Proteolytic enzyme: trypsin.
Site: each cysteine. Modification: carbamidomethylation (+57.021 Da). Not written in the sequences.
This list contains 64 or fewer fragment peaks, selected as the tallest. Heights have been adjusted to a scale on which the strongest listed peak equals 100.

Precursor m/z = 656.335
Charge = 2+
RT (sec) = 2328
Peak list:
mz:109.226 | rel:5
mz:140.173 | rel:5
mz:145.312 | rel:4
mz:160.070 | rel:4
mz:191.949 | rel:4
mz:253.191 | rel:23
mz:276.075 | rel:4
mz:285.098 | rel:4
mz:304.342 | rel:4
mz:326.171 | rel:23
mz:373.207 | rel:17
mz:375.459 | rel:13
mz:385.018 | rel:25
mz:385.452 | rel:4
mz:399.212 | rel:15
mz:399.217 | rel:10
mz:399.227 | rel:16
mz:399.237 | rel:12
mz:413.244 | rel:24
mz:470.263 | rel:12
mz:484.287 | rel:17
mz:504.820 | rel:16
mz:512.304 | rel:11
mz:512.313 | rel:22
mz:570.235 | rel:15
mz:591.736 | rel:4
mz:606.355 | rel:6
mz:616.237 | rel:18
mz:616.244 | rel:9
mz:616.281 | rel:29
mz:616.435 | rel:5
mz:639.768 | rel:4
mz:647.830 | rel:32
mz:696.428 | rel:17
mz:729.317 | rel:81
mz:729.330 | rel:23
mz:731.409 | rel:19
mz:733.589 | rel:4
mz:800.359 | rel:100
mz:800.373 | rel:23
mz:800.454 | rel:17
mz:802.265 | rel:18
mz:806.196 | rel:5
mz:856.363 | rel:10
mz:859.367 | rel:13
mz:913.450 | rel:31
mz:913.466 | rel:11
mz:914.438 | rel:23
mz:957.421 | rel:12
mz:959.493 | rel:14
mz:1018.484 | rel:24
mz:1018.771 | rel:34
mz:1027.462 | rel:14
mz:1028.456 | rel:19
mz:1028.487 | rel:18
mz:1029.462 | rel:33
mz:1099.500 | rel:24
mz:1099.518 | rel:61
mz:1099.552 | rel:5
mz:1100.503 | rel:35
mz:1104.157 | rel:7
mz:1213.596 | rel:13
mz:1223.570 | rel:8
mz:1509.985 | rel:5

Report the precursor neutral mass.
1310.655 Da, the result of (m/z minus 1.00728) times 2.

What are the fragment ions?
* 373.207 = y3 +EPK
* 616.237 = y4 +Y[+79.9663]
* 729.317 = y5 +I
* 800.359 = y6 +A
* 913.450 = y7 +L
* 1028.456 = y8 +D
* 1099.500 = y9 +A
* 399.227 = b4
* 512.304 = b5 +L
* 696.428 = b7 +AI
* 647.830 = p-NH3++

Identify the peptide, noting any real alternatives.
VLADLAIY[+79.9663]EPK, probability 99%

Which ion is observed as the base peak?
It is y6 at m/z 800.359: the last 6 residues (AIYEPK), charge 1+.

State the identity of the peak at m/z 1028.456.
The signal at m/z 1028.456 corresponds to y8, namely the last 8 residues (DLAIYEPK), charge 1+.